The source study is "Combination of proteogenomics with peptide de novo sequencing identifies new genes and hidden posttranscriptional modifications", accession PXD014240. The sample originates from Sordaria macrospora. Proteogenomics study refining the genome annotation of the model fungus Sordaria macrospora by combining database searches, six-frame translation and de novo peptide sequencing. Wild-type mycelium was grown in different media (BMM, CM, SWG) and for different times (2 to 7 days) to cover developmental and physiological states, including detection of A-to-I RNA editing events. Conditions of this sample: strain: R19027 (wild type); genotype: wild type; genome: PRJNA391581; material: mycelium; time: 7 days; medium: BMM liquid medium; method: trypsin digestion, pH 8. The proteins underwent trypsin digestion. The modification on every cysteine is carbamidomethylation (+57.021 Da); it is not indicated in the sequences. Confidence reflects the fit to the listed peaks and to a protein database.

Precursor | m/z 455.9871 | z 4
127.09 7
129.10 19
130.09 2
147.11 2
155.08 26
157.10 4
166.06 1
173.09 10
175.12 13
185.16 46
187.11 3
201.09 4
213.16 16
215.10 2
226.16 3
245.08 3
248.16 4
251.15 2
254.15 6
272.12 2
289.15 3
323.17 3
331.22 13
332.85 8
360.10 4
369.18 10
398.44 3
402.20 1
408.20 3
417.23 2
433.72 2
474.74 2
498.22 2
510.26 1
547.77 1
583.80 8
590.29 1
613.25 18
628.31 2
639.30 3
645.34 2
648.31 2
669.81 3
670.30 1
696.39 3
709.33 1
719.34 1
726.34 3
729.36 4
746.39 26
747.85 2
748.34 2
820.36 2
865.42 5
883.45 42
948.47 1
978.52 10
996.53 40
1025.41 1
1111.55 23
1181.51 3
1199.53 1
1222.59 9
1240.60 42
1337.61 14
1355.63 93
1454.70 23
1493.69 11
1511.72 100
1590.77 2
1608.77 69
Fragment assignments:
y13+: 1511.72
y11+: 1355.63
y14+: 1608.77
a2+: 185.16
y7+: 883.45
y10+: 1240.60
y8+: 996.53
y6+: 746.39
internal PG: 155.08
y12+: 1454.70
y9+: 1111.55
internal GV-CO: 129.10
internal PGVDED: 613.25
b2+: 213.16
y11-H2O+: 1337.61
y1+: 175.12
y2+: 331.22
y13-H2O+: 1493.69
internal TA: 173.09
internal PGVD: 369.18
y8-H2O+: 978.52
y10-H2O+: 1222.59
y8+++: 332.85
internal PG-CO: 127.09
internal VPG: 254.15
internal DED: 360.10
y6-NH3+: 729.36
internal GV: 157.10
internal DE: 245.08
y5++: 323.17
y11-NH3++: 669.81
internal VD-CO: 187.11
internal IH: 251.15
y5-NH3+: 628.31
y5+: 645.34
internal PGVDE: 498.22
internal GVD: 272.12
y13-NH3++: 747.85
y14-H2O+: 1590.77
y7-NH3++: 433.72
internal VD: 215.10
y9-NH3++: 547.77
y12-NH3++: 719.34
Peptide call: IVPGVDEDIHTANERR (0.99)
Mods: none | Chemical formula: C76H125N25O27 | Calculated mass: 1819.9177 Da | Bonds covered: 12 of 15 | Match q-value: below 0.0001 | Neutral mass: 1819.919 Da | Residues the ladder does not order: I1-V2, A12-E14